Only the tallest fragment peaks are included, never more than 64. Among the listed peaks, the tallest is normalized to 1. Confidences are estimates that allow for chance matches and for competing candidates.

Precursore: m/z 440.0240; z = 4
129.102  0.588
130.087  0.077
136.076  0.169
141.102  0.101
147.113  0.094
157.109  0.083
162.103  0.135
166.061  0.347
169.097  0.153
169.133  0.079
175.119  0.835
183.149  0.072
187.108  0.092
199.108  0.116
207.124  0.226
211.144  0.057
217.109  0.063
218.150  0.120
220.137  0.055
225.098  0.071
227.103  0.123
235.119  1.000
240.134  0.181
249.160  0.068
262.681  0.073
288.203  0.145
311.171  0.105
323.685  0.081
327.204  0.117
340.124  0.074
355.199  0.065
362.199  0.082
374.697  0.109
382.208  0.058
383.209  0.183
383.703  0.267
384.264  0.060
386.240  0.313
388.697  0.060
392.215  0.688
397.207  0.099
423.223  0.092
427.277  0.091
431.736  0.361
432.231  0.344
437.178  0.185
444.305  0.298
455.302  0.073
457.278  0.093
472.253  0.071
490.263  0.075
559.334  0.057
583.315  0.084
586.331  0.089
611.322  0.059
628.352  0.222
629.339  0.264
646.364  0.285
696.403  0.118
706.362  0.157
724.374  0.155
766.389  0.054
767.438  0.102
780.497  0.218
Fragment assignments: 147.113 [y1+], 218.150 [y2+], 386.240 [y4+], 457.278 [y5+], 780.497 [y8+], 455.302 [b4+], 130.087 [y1-NH3+], 559.334 [y11-NH3++], 129.102 [a1+]
Likeliest peptide: [+57.0215]-VKGLPAPEKPLLAPAAK (0.35); alternatively something unlisted (0.65)

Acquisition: Organism of origin: Streptomyces peucetius subsp. caesius. The enzyme used for digestion was trypsin. Precursors were fragmented using HCD; instrument: Q Exactive HF.